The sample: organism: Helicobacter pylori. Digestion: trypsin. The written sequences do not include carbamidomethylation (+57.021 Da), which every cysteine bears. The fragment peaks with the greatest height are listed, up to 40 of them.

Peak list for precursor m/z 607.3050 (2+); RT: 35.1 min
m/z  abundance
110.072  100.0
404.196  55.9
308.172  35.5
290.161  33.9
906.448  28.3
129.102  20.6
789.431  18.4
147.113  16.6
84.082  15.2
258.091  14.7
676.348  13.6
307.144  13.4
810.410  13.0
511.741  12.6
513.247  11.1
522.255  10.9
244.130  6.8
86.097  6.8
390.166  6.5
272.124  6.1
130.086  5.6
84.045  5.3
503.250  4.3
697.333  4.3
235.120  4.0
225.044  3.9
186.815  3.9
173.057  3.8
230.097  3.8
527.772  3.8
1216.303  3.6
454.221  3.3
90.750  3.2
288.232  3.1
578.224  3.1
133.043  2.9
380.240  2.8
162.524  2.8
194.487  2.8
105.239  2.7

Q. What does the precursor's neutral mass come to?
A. The expression (m/z − 1.00728) × 2 evaluates to 1212.595 Da.

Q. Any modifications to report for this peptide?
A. No modification to report.

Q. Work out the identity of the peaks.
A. y1 147.113; y2 307.144; y3 404.196; y7 906.448; y8 2+ 522.255; b3 308.172; b6 697.333; b7 810.410; y1-H2O 129.102; y1-NH3 130.086; y8-H2O 2+ 513.247; b3-H2O 290.161; int(PC-CO) 230.097; int(HP) 235.120; int(PC) 258.091; int(PEY) 390.166; int(PEYI) 503.250; imm(E-H2O) 84.045; imm(K-NH3) 84.082; imm(L/I) 86.097; imm(H) 110.072; imm(C(cam)) 133.043

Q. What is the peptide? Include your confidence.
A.
* GIHPEYIPCK (0.99)

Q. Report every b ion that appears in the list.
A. b3, b6 and b7.

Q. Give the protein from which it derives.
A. Large ribosomal subunit protein bL31 (rpmE, P66185, Helicobacter pylori), residues 4 to 13.